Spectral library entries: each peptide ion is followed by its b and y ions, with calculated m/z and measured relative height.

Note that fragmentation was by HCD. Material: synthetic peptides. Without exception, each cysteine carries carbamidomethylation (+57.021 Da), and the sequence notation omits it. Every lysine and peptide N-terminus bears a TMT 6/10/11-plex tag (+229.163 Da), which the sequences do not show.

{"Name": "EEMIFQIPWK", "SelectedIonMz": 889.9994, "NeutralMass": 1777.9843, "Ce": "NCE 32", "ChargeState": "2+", "mzs": [359.213, 376.276, 488.255, 562.355, 619.296, 659.408, 732.380, 772.492, 879.448, 900.550, 1007.507, 1047.619, 1120.591, 1160.703, 1291.743, 1403.723, 1420.786], "intensities": [9, 20, 14, 5, 23, 100, 27, 13, 18, 7, 48, 13, 39, 4, 4, 2, 2], "ann": ["b1", "y1", "b2", "y2", "b3", "y3", "b4", "y4", "b5", "y5", "b6", "y6", "b7", "y7", "y8", "b9", "y9"]}

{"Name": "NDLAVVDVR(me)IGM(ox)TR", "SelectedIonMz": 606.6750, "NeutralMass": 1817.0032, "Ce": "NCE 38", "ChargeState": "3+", "mzs": [175.119, 276.167, 344.213, 431.750, 459.240, 480.223, 572.324, 593.308, 613.359, 643.361, 680.392, 698.411, 742.430, 841.498, 956.525, 1055.593], "intensities": [17, 4, 6, 100, 28, 3, 15, 5, 3, 32, 2, 1, 18, 5, 38, 1], "ann": ["y1", "y2", "b1", "y7²⁺", "b2", "y4", "b3", "y5", "b9²⁺", "b4", "y12²⁺", "b11²⁺", "b5", "b6", "b7", "b8"]}

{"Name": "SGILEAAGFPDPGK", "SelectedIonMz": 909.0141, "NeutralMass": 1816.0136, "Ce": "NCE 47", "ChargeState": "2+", "mzs": [317.202, 374.224, 376.276, 433.297, 487.308, 530.350, 600.392, 645.377, 729.434, 742.430, 800.472, 871.509, 928.530], "intensities": [28, 85, 34, 15, 67, 100, 31, 2, 41, 4, 16, 7, 6], "ann": ["b1", "b2", "y1", "y2", "b3", "y3", "b4", "y4", "b5", "y5", "b6", "b7", "b8"]}

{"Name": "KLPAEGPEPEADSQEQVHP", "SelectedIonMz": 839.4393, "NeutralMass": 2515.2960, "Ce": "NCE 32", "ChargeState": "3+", "mzs": [116.071, 253.130, 350.760, 434.805, 499.326, 527.837, 576.363, 587.428, 618.778, 640.884, 689.411, 700.512, 753.932, 789.451, 824.390, 846.964, 868.602, 890.480, 954.509, 997.645, 1019.031, 1054.666, 1083.060, 1132.594, 1236.549, 1280.761], "intensities": [4, 31, 11, 9, 35, 27, 7, 15, 14, 100, 8, 14, 44, 30, 7, 55, 6, 18, 20, 13, 38, 8, 44, 27, 12, 13], "ann": ["y1", "y2", "b2²⁺", "b4²⁺", "b5²⁺", "b6²⁺", "b7²⁺", "b1", "y11²⁺", "b8²⁺", "b9²⁺", "b2", "b10²⁺", "b11²⁺", "y7", "b12²⁺", "b4", "b13²⁺", "b14²⁺", "b5", "b15²⁺", "b6", "b16²⁺", "b17²⁺", "y11", "b8"]}

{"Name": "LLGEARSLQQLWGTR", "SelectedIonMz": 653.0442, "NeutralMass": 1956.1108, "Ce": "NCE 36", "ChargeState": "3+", "mzs": [175.119, 333.188, 343.254, 435.274, 456.338, 513.360, 519.267, 599.361, 632.352, 642.402, 658.365, 663.391, 713.440, 719.933, 751.397, 760.410, 807.939, 812.972, 841.483, 888.469, 892.007, 1001.553, 1088.585], "intensities": [50, 20, 40, 10, 10, 10, 20, 20, 30, 70, 100, 40, 10, 30, 10, 20, 40, 10, 10, 20, 20, 10, 20], "ann": ["y1", "y3", "b1", "b6²⁺", "b2", "b3", "y4", "b9²⁺", "y5", "b4", "y11²⁺", "b10²⁺", "b5", "b11²⁺", "y13²⁺", "y6", "y14²⁺", "b12²⁺", "b13²⁺", "y7", "b14²⁺", "y8", "y9"]}

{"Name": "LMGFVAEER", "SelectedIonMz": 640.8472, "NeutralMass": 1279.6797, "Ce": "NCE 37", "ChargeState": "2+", "mzs": [175.119, 304.162, 343.254, 404.203, 433.204, 474.295, 504.241, 531.316, 603.310, 678.385, 777.453, 807.400, 848.490, 938.440, 977.533, 1106.575], "intensities": [83, 100, 47, 1, 4, 23, 11, 27, 7, 73, 55, 27, 46, 51, 41, 19], "ann": ["y1", "y2", "b1", "y7²⁺", "y3", "b2", "y4", "b3", "y5", "b4", "b5", "y7", "b6", "y8", "b7", "b8"]}

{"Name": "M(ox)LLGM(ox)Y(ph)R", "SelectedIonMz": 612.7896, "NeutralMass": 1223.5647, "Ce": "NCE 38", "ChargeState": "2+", "mzs": [175.119, 377.206, 418.149, 490.290, 603.374, 622.206, 660.395, 735.290, 807.431, 848.374], "intensities": [100, 56, 39, 34, 24, 26, 20, 13, 5, 15], "ann": ["y1", "b1", "y2", "b2", "b3", "y4", "b4", "y5", "b5", "y6"]}

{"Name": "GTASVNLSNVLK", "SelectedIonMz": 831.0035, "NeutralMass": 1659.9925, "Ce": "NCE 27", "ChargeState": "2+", "mzs": [287.192, 376.276, 388.239, 459.276, 489.360, 546.308, 588.428, 645.377, 702.471, 759.420, 789.503, 872.504, 902.587, 959.536, 1016.630, 1073.579, 1115.699, 1172.647, 1202.731, 1273.768, 1285.731], "intensities": [16, 100, 24, 36, 58, 31, 13, 44, 16, 30, 42, 30, 18, 11, 30, 15, 8, 20, 12, 7, 25], "ann": ["b1", "y1", "b2", "b3", "y2", "b4", "y3", "b5", "y4", "b6", "y5", "b7", "y6", "b8", "y7", "b9", "y8", "b10", "y9", "y10", "b11"]}

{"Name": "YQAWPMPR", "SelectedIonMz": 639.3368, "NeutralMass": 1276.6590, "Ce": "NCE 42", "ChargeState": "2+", "mzs": [175.119, 272.172, 393.234, 500.265, 521.292, 592.329, 686.344, 757.381, 778.409, 875.461, 885.440, 1006.502], "intensities": [39, 42, 35, 39, 66, 100, 9, 11, 47, 4, 11, 4], "ann": ["y1", "y2", "b1", "y4", "b2", "b3", "y5", "y6", "b4", "b5", "y7", "b6"]}

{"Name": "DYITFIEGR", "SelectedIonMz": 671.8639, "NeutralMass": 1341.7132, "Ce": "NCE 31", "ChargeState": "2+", "mzs": [175.119, 232.140, 345.197, 361.183, 361.695, 474.267, 508.260, 621.345, 722.392, 835.467, 869.461, 982.545, 998.531, 1111.587, 1168.609], "intensities": [26, 100, 42, 6, 2, 5, 23, 37, 55, 15, 51, 30, 40, 42, 10], "ann": ["y1", "y2", "b1", "y3", "y6²⁺", "y4", "b2", "b3", "b4", "y7", "b5", "b6", "y8", "b7", "b8"]}

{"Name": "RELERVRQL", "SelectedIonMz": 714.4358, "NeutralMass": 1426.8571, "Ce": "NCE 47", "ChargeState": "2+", "mzs": [132.102, 260.160, 379.224, 386.271, 416.262, 457.274, 506.809, 515.330, 584.859, 671.431, 757.441, 800.474, 913.542, 1012.610], "intensities": [20, 16, 34, 100, 34, 30, 14, 66, 48, 24, 88, 12, 22, 26], "ann": ["y1", "y2", "b4²⁺", "b1", "y3", "b5²⁺", "b6²⁺", "y4", "b7²⁺", "y5", "b4", "y6", "b5", "b6"]}